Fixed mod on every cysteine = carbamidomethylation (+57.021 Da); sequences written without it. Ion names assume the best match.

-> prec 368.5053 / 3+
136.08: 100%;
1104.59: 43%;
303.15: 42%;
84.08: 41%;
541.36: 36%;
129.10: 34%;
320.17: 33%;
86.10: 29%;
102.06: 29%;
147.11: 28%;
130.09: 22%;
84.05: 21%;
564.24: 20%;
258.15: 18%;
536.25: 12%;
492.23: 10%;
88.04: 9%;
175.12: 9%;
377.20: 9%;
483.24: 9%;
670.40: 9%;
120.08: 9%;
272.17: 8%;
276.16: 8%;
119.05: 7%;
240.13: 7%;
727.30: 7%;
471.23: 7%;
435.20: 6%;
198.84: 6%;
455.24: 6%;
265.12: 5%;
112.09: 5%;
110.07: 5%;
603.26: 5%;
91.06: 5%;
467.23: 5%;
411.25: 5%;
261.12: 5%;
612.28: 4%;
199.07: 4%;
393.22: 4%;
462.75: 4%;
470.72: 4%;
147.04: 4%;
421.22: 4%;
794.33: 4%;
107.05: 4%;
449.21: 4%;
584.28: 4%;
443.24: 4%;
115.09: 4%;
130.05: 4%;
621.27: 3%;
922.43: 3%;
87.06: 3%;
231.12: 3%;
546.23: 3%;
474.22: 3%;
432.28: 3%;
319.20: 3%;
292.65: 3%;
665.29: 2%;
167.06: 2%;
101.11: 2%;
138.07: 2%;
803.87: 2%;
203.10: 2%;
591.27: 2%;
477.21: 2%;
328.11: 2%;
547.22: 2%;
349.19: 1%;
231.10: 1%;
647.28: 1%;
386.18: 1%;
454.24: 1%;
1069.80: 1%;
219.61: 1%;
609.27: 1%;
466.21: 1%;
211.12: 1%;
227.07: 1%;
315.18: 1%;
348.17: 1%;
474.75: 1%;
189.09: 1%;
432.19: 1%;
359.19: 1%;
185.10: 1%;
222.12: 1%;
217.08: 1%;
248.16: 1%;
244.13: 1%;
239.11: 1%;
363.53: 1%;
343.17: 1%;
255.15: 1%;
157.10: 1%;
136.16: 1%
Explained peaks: 147.11 [y1 +K], 276.16 [y2 +E], 377.20 [y3 +T], 492.23 [y4 +D], 621.27 [y5 +E], 470.72 [y7++ +RY], 320.17 [b2 +YR], 483.24 [b3 +Y], 612.28 [b4 +E], 727.30 [b5 +D], 129.10 [y1-H2O], 130.09 [y1-NH3], 258.15 [y2-H2O], 359.19 [y3-H2O], 474.22 [y4-H2O], 603.26 [y5-H2O], 922.43 [y7-H2O], 303.15 [b2-NH3], 466.21 [b3-NH3], 455.24 [a3], 584.28 [a4], 449.21 [int. RYE], 84.05 [E-H2O immonium], 84.08 [K-NH3 immonium], 88.04 [D immonium], 101.11 [K immonium], 102.06 [E immonium], 112.09 [R-NH3 immonium], 136.08 [Y immonium]
Top hit: YRYEDTEK
How sure: 99%
Elemental formula: C48H70N12O18 | Error: +0.9 ppm | Bond coverage: 7 of 7 | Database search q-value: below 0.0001 | Protein: Dipeptidase (TPHV1_60001, A0A0B7GWY2) | Position in protein: 6-13 | Observed mass: 1102.494 Da | Stretches of unproven order: none
Likely interfering peptide: YRDEIRPR (3+, m/z 368.87): 175.12 [y1], 272.17 [y2], 435.20 [b3], 541.36 [y4], 564.24 [b4], 670.40 [y5]

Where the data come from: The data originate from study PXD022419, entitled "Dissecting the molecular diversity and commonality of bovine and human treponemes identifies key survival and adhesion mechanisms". Experimental condition: organism: Treponema phagedenis; material: cell pellet. Enzyme: trypsin. Instrument = Q Exactive.